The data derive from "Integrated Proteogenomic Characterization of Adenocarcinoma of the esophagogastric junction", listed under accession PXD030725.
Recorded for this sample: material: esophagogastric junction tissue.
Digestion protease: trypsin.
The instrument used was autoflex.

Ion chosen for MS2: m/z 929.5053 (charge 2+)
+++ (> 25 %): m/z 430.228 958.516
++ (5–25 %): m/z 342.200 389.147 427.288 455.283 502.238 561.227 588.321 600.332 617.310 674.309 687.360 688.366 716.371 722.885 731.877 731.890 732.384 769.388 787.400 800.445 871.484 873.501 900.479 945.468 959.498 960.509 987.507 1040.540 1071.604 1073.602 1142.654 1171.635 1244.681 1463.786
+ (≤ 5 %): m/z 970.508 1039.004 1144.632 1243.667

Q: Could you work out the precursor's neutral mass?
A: Take the m/z, subtract 1.00728, multiply what remains by 2, and you get 1856.996 Da.

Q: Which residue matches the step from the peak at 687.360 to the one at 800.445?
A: Gap of 113.085 observed, consistent with residue mass 113.084 for leucine or isoleucine (L/I).

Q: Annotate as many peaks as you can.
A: 342.200 b3 | 389.147 int. DLC[+57.0215] | 427.288 a4 | 430.228 y4 | 455.283 b4 | 600.332 y6 | 687.360 y7 | 688.366 a6 | 716.371 b6 | 769.388 b7-H2O | 787.400 b7 | 800.445 y8 | 871.484 y9 | 900.479 b8 | 958.516 y10 | 987.507 b9 | 1040.540 b10-H2O | 1071.604 y11 | 1142.654 y12 | 1171.635 b11 | 1243.667 y13

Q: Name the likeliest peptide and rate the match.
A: ILDLC[+57.0215]TALSALSGIPADK (near certain, 99%)

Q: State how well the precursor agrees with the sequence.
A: Theoretical m/z 929.5032; mass error +2.3 ppm.

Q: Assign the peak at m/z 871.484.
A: That peak, m/z 871.484, is y9: the last 9 residues (ALSGIPADK), charge 1+.

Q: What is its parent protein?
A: Ubiquitin carboxyl-terminal hydrolase 15 (USP15, Q9Y4E8), residues 502 to 519.

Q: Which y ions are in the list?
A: y4, y6, y7, y8, y9, y10, y11, y12 and y13.